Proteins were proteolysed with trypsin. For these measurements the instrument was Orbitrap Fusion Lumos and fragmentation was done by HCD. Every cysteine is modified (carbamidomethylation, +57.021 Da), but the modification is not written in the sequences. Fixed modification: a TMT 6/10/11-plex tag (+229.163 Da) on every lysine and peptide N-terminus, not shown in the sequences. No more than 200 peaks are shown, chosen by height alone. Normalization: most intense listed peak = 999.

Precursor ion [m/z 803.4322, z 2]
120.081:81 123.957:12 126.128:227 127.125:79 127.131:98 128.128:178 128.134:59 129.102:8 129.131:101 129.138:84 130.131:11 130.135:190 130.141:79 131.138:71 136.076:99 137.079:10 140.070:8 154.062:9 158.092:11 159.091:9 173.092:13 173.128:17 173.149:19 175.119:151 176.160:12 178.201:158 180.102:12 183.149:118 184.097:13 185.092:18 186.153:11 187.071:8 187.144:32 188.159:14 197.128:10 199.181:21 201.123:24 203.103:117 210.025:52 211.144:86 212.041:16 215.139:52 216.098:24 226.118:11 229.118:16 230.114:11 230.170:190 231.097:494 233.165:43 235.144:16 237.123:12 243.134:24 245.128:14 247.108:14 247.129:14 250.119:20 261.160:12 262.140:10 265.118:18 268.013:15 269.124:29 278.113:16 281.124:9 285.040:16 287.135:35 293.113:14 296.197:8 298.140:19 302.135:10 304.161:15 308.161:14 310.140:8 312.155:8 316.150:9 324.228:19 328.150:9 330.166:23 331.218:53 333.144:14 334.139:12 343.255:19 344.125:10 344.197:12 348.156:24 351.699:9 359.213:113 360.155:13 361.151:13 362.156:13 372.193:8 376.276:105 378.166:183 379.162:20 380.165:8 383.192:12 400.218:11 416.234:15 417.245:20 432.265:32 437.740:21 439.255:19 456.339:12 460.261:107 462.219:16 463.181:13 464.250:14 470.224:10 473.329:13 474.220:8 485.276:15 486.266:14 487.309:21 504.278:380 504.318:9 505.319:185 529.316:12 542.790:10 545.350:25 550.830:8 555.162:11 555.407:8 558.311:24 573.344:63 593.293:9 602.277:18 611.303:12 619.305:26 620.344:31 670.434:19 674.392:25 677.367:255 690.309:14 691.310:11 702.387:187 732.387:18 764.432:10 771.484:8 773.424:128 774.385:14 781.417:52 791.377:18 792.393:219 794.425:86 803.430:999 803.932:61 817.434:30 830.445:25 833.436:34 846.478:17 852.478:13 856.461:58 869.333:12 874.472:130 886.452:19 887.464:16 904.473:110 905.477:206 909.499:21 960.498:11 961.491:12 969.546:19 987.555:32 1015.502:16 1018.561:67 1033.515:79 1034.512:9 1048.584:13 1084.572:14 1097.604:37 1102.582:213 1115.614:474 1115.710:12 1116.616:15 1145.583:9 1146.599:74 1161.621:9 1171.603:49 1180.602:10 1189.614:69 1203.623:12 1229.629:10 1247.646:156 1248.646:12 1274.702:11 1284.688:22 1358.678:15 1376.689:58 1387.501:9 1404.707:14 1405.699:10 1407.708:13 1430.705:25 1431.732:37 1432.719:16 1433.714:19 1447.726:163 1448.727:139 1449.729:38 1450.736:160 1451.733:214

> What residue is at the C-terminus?
Residue: arginine (R).

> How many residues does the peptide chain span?
The peptide has 12 residues.

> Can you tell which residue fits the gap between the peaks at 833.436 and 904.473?
The gap comes to 71.037. The residue that fits is alanine (A), residue mass 71.037.

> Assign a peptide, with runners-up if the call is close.
ETLEATLDSLER
Assignment confidence: high, 99%

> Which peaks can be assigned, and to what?
y1	175.119
y2	304.161
y3	417.245
y4	504.278
y5	619.305
y6	732.387
y7	833.436
y8	904.473
y9	1033.515
y10	1146.599
y11	1247.646
b1	359.213
b2	460.261
b3	573.344
b4	702.387
b5	773.424
b6	874.472
b7	987.555
b8	1102.582
b9	1189.614
b11	1431.732
y1-NH3	158.092
y2-NH3	287.135
y3-NH3	400.218
y4-H2O	486.266
y5-NH3	602.277
y9-H2O	1015.502
y11-H2O	1229.629
b6-H2O	856.461
b7-H2O	969.546
b8-H2O	1084.572
b9-H2O	1171.603
b10-H2O	1284.688
a1	331.218
a2	432.265
a3	545.350
a4	674.392
a6	846.478
a9	1161.621
precursor-H2O²⁺	794.425
precursor²⁺	803.430
internal-LDS-H2O	298.140
internal-EAT	302.135
internal-TLD-H2O	312.155
internal-LDS	316.150
internal-TLD	330.166
whole tag	230.170
tag reporter	126.128
tag reporter	127.125
tag reporter	127.131
tag reporter	128.128
tag reporter	128.134
tag reporter	129.131
tag reporter	129.138
tag reporter	130.131
tag reporter	130.135
tag reporter	130.141
tag reporter	131.138
precursor²⁺ isotope	803.932
y9 isotope	1034.512
y11 isotope	1248.646

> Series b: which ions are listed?
b1, b2, b3, b4, b5, b6, b7, b8, b9 and b11.

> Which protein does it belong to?
Methyltransferase like 27 (Mettl27, Q8BGM4), residues 179 to 190.

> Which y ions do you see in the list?
y1, y2, y3, y4, y5, y6, y7, y8, y9, y10 and y11.